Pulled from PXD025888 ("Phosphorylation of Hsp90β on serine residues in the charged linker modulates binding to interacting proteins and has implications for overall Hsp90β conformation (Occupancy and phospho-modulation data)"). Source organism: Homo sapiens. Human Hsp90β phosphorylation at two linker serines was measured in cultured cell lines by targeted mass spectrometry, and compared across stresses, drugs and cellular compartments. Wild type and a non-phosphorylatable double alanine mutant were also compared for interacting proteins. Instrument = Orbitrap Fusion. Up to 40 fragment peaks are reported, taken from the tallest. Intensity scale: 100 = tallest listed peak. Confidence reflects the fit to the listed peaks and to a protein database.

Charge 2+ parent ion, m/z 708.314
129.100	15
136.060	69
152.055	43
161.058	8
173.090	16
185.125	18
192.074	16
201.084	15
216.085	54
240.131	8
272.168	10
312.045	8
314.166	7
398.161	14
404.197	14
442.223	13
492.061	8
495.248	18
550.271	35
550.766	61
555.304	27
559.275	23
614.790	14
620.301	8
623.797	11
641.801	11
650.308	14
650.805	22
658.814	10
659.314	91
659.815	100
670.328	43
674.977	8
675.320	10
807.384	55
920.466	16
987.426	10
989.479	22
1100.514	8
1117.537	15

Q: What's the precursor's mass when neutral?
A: Applying (m/z − 1.00728) × 2 yields 1414.613 Da.

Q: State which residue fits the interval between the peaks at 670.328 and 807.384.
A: With a residue mass of 137.059, histidine (H) matches the gap of 137.056.

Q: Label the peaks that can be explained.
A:
- 173.090: a(2)
- 185.125: y(1)
- 201.084: b(2)
- 314.166: y(2)
- 398.161: b(4)-H3PO4
- 404.197: y(6)++
- 442.223: y(3)
- 495.248: y(8)-H3PO4++
- 555.304: y(4)
- 559.275: y(9)-H3PO4++
- 623.797: y(10)-H3PO4++
- 659.314: parent-H3PO4++
- 659.815: parent-H3PO4++ isotope
- 670.328: y(5)
- 807.384: y(6)
- 920.466: y(7)
- 1117.537: y(9)-H3PO4

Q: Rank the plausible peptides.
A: AEQS(ph)LHDLQER(+10)
Confidence: 0.99
Other contenders: n/a

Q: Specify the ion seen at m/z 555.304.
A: m/z 555.304 is identified as y(4), representing the last 4 residues (LQER), charge 1+.

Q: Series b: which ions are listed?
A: b2.

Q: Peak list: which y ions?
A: y1, y2, y3, y4, y5, y6 and y7.